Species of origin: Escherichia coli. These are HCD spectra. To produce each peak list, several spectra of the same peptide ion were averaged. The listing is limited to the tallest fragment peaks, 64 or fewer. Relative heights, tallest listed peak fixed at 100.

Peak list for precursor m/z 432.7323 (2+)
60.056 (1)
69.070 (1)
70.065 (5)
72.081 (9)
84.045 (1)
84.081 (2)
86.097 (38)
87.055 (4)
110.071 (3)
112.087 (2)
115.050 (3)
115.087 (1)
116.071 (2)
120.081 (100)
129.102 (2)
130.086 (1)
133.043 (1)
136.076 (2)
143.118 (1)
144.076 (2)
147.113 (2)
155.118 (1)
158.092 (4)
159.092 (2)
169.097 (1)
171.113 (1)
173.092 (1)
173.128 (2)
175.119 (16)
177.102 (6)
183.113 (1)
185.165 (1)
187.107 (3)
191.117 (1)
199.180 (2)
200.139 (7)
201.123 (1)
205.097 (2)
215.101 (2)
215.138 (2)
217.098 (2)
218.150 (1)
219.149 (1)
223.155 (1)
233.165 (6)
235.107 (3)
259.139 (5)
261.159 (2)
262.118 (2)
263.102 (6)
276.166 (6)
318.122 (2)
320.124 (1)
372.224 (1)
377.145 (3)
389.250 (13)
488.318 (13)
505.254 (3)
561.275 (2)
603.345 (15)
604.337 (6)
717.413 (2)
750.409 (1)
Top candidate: GGFDVITR
How sure: 99%
Lower-ranked matches: none close
Molecular formula: C38H61N11O12 | Calculated mass: 863.4501 Da | Bonds covered: 6 of 7 | From protein: Tyrosine-protein kinase etk (etk, P38134) | Protein's organism: Escherichia coli | Residues the ladder does not order: none
Annotated peaks: [(120.081, "immonium F"), (86.097, "immonium L/I"), (175.119, "y1"), (603.345, "y5"), (389.250, "y3"), (488.318, "y4"), (72.081, "immonium V"), (276.166, "y2"), (263.102, "int FD"), (177.102, "int GF-CO"), (259.139, "y2-NH3"), (87.055, "a2"), (158.092, "y1-NH3"), (115.050, "b2"), (235.107, "int FD-CO"), (187.107, "int DV-CO"), (377.145, "b4"), (262.118, "b3"), (215.138, "int IT"), (205.097, "int GF"), (215.101, "int DV"), (112.087, "immonium R-NH3"), (320.124, "int GFD"), (372.224, "y3-NH3"), (750.409, "y6")]